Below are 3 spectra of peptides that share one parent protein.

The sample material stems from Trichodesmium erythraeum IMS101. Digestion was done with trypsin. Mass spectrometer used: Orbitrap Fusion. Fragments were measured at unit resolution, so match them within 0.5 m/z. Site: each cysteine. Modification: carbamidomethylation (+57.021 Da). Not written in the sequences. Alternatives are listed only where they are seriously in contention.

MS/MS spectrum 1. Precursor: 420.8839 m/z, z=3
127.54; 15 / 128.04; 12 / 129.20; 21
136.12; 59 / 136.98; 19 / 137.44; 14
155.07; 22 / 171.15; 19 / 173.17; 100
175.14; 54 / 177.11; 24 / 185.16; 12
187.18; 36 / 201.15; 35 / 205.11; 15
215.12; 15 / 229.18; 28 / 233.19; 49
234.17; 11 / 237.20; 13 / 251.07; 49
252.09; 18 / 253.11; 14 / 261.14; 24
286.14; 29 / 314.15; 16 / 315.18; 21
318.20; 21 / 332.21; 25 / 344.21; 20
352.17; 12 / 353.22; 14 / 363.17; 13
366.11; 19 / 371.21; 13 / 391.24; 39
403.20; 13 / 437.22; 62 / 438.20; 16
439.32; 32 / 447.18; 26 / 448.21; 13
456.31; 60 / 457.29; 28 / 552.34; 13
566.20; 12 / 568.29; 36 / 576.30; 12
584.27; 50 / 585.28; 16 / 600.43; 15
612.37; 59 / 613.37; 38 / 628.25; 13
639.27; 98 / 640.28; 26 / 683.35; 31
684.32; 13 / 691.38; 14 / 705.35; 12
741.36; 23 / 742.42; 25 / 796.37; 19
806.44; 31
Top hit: FGPYIVHDQGK - very high
Matched peaks:
127.54; 15 (unassigned) / 128.04; 12 (unassigned) / 129.20; 21 (unassigned)
136.12; 59 (imm Y) / 136.98; 19 (unassigned) / 137.44; 14 (unassigned)
155.07; 22 (unassigned) / 171.15; 19 (unassigned) / 173.17; 100 (unassigned)
175.14; 54 (unassigned) / 177.11; 24 (a2) / 185.16; 12 (unassigned)
187.18; 36 (unassigned) / 201.15; 35 (unassigned) / 205.11; 15 (b2)
215.12; 15 (unassigned) / 229.18; 28 (unassigned) / 233.19; 49 (unassigned)
234.17; 11 (unassigned) / 237.20; 13 (unassigned) / 251.07; 49 (unassigned)
252.09; 18 (unassigned) / 253.11; 14 (unassigned) / 261.14; 24 (unassigned)
286.14; 29 (unassigned) / 314.15; 16 (y3-H2O) / 315.18; 21 (unassigned)
318.20; 21 (unassigned) / 332.21; 25 (y3) / 344.21; 20 (unassigned)
352.17; 12 (unassigned) / 353.22; 14 (unassigned) / 363.17; 13 (unassigned)
366.11; 19 (unassigned) / 371.21; 13 (unassigned) / 391.24; 39 (unassigned)
403.20; 13 (unassigned) / 437.22; 62 (unassigned) / 438.20; 16 (unassigned)
439.32; 32 (unassigned) / 447.18; 26 (y4) / 448.21; 13 (unassigned)
456.31; 60 (unassigned) / 457.29; 28 (unassigned) / 552.34; 13 (unassigned)
566.20; 12 (unassigned) / 568.29; 36 (unassigned) / 576.30; 12 (unassigned)
584.27; 50 (y5) / 585.28; 16 (y5 iso1) / 600.43; 15 (unassigned)
612.37; 59 (unassigned) / 613.37; 38 (unassigned) / 628.25; 13 (unassigned)
639.27; 98 (unassigned) / 640.28; 26 (unassigned) / 683.35; 31 (y6)
684.32; 13 (y6 iso1) / 691.38; 14 (unassigned) / 705.35; 12 (unassigned)
741.36; 23 (unassigned) / 742.42; 25 (unassigned) / 796.37; 19 (y7)
806.44; 31 (unassigned)

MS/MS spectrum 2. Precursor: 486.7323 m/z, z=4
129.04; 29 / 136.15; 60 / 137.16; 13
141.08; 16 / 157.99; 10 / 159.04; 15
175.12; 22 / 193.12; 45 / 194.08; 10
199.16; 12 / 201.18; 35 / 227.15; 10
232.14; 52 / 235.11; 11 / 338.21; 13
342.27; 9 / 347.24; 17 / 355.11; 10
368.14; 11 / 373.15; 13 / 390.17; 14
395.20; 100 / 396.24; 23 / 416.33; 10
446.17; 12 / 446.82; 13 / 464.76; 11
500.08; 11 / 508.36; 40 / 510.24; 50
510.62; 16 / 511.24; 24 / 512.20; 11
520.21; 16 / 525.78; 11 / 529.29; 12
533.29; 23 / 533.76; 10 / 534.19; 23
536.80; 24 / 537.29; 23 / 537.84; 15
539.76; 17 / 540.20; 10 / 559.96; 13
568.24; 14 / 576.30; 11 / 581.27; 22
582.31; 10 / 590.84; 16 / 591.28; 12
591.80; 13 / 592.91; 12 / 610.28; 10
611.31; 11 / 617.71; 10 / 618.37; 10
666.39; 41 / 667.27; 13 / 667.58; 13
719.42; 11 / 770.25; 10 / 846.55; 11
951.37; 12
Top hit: DLGKHPEDGETVGVYDGR - very high
Matched peaks:
129.04; 29 (unassigned) / 136.15; 60 (imm Y) / 137.16; 13 (unassigned)
141.08; 16 (unassigned) / 157.99; 10 (unassigned) / 159.04; 15 (unassigned)
175.12; 22 (y1) / 193.12; 45 (unassigned) / 194.08; 10 (unassigned)
199.16; 12 (unassigned) / 201.18; 35 (a2) / 227.15; 10 (unassigned)
232.14; 52 (y2) / 235.11; 11 (unassigned) / 338.21; 13 (unassigned)
342.27; 9 (unassigned) / 347.24; 17 (y3) / 355.11; 10 (unassigned)
368.14; 11 (unassigned) / 373.15; 13 (unassigned) / 390.17; 14 (unassigned)
395.20; 100 (unassigned) / 396.24; 23 (unassigned) / 416.33; 10 (unassigned)
446.17; 12 (unassigned) / 446.82; 13 (b8++) / 464.76; 11 (unassigned)
500.08; 11 (unassigned) / 508.36; 40 (unassigned) / 510.24; 50 (y4)
510.62; 16 (unassigned) / 511.24; 24 (unassigned) / 512.20; 11 (unassigned)
520.21; 16 (unassigned) / 525.78; 11 (unassigned) / 529.29; 12 (unassigned)
533.29; 23 (b5-H2O or b15+++) / 533.76; 10 (unassigned) / 534.19; 23 (unassigned)
536.80; 24 (unassigned) / 537.29; 23 (unassigned) / 537.84; 15 (unassigned)
539.76; 17 (b10++) / 540.20; 10 (unassigned) / 559.96; 13 (unassigned)
568.24; 14 (unassigned) / 576.30; 11 (unassigned) / 581.27; 22 (unassigned)
582.31; 10 (unassigned) / 590.84; 16 (unassigned) / 591.28; 12 (y5-H2O)
591.80; 13 (unassigned) / 592.91; 12 (unassigned) / 610.28; 10 (unassigned)
611.31; 11 (unassigned) / 617.71; 10 (unassigned) / 618.37; 10 (unassigned)
666.39; 41 (y6) / 667.27; 13 (y6 iso1) / 667.58; 13 (unassigned)
719.42; 11 (unassigned) / 770.25; 10 (unassigned) / 846.55; 11 (unassigned)
951.37; 12 (unassigned)

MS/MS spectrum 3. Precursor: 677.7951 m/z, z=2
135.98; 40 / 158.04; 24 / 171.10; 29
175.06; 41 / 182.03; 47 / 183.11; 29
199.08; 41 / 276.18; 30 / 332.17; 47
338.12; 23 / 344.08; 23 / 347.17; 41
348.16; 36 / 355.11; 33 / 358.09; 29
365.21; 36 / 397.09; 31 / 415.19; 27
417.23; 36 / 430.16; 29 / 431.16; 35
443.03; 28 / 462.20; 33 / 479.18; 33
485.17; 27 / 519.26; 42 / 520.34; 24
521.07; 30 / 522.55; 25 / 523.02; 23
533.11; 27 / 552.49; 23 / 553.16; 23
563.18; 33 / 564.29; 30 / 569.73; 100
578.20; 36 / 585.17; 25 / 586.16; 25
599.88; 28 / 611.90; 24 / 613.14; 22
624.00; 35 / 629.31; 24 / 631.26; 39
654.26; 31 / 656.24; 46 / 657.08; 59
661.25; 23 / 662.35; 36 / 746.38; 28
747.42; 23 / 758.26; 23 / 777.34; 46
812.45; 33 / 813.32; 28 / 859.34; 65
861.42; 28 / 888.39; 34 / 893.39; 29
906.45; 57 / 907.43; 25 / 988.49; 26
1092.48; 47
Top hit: DM[Oxidation]SVEDVTWEK - very high
Matched peaks:
135.98; 40 (unassigned) / 158.04; 24 (unassigned) / 171.10; 29 (unassigned)
175.06; 41 (unassigned) / 182.03; 47 (unassigned) / 183.11; 29 (unassigned)
199.08; 41 (unassigned) / 276.18; 30 (y2) / 332.17; 47 (y5++ or b3-H2O)
338.12; 23 (unassigned) / 344.08; 23 (unassigned) / 347.17; 41 (unassigned)
348.16; 36 (unassigned) / 355.11; 33 (unassigned) / 358.09; 29 (unassigned)
365.21; 36 (unassigned) / 397.09; 31 (unassigned) / 415.19; 27 (unassigned)
417.23; 36 (unassigned) / 430.16; 29 (unassigned) / 431.16; 35 (b4-H2O)
443.03; 28 (unassigned) / 462.20; 33 (y3) / 479.18; 33 (unassigned)
485.17; 27 (unassigned) / 519.26; 42 (unassigned) / 520.34; 24 (unassigned)
521.07; 30 (unassigned) / 522.55; 25 (unassigned) / 523.02; 23 (unassigned)
533.11; 27 (unassigned) / 552.49; 23 (unassigned) / 553.16; 23 (unassigned)
563.18; 33 (y4) / 564.29; 30 (unassigned) / 569.73; 100 (unassigned)
578.20; 36 (b5) / 585.17; 25 (unassigned) / 586.16; 25 (unassigned)
599.88; 28 (unassigned) / 611.90; 24 (unassigned) / 613.14; 22 (unassigned)
624.00; 35 (unassigned) / 629.31; 24 (unassigned) / 631.26; 39 (unassigned)
654.26; 31 (unassigned) / 656.24; 46 (unassigned) / 657.08; 59 (unassigned)
661.25; 23 (unassigned) / 662.35; 36 (y5) / 746.38; 28 (unassigned)
747.42; 23 (unassigned) / 758.26; 23 (unassigned) / 777.34; 46 (y6)
812.45; 33 (unassigned) / 813.32; 28 (unassigned) / 859.34; 65 (unassigned)
861.42; 28 (unassigned) / 888.39; 34 (unassigned) / 893.39; 29 (b8)
906.45; 57 (y7) / 907.43; 25 (y7 iso1) / 988.49; 26 (y8-NH3)
1092.48; 47 (y9)

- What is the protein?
  DNA topoisomerase 1 (topA, Q11AC4).

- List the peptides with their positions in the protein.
  FGPYIVHDQGK (746-756), DLGKHPEDGETVGVYDGR (802-819), DMSVEDVTWEK (836-846).

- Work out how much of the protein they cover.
  40/874 residues (5%).